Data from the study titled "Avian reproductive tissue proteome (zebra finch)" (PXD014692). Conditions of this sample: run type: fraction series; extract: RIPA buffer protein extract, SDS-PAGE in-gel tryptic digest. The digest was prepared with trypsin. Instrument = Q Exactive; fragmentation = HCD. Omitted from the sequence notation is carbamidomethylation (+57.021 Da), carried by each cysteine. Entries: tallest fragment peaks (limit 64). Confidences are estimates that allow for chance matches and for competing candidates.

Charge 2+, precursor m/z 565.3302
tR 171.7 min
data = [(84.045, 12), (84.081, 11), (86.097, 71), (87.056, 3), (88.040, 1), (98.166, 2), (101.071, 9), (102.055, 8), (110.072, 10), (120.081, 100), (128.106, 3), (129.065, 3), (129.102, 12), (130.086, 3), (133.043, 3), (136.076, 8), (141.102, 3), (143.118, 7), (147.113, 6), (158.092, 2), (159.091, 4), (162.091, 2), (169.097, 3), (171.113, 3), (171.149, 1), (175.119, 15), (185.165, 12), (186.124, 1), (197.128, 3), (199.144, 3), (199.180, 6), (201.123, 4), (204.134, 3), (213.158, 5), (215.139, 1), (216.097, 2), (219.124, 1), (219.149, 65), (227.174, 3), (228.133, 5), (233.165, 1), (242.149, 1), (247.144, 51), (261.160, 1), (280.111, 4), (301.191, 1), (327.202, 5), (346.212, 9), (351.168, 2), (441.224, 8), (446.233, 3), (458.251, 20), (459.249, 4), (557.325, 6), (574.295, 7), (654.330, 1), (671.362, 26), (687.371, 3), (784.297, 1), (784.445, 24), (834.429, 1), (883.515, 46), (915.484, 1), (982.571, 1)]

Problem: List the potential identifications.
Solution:
* FVVLNVPWR [0.99]

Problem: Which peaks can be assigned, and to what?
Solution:
| m/z | ion |
|---|---|
| 175.119 | y1 |
| 458.251 | y3 |
| 557.325 | y4 |
| 671.362 | y5 |
| 784.445 | y6 |
| 883.515 | y7 |
| 247.144 | b2 |
| 346.212 | b3 |
| 158.092 | y1-NH3 |
| 441.224 | y3-NH3 |
| 654.330 | y5-NH3 |
| 219.149 | a2 |
| 171.149 | internal VV-CO |
| 185.165 | internal VL-CO |
| 197.128 | internal VP |
| 199.144 | internal VV |
| 213.158 | internal VL |
| 228.133 | internal LN |
| 327.202 | internal VLN |
| 86.097 | imm. L/I |
| 87.056 | imm. N |
| 120.081 | imm. F |
| 159.091 | imm. W |

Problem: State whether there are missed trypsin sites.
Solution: The peptide contains none.